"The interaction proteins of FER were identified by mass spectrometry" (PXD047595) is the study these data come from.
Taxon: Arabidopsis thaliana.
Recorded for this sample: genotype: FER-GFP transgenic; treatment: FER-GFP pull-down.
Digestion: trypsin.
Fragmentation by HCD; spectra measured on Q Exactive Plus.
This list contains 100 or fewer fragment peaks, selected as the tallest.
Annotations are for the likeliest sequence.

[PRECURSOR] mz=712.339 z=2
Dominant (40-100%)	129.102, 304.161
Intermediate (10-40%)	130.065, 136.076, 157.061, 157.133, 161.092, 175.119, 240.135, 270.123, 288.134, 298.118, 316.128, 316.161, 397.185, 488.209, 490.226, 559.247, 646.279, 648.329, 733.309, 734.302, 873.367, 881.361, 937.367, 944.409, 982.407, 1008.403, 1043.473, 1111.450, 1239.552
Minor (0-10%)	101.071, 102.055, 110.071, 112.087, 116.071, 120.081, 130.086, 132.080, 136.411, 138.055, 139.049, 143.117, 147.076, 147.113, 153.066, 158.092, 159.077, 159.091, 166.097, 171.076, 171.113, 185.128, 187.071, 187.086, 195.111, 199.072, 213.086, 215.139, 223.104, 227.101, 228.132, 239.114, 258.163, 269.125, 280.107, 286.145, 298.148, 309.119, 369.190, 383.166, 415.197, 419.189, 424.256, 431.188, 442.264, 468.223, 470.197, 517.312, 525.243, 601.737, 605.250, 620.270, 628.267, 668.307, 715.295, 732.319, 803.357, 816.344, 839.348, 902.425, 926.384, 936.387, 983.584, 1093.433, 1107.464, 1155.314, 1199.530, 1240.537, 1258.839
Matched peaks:
102.06	imm(E)
112.09	imm(R-NH3)
120.08	imm(F)
157.13	a2
158.09	y1-NH3
175.12	y1
185.13	b2
304.16	y2
419.19	y3
424.26	b4-H2O
442.26	b4
490.23	y4
605.25	y5
620.27	y10 2+
668.31	y11-NH3 2+
734.30	y6
881.36	y7
982.41	y8
1093.43	y9-H2O
1111.45	y9
1239.55	y10
First choice: AIKETFEDADER
Match confidence: 99%
Mods: none; Share of listed intensity explained: 27%; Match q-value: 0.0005; Specificity: one end was not made by the enzyme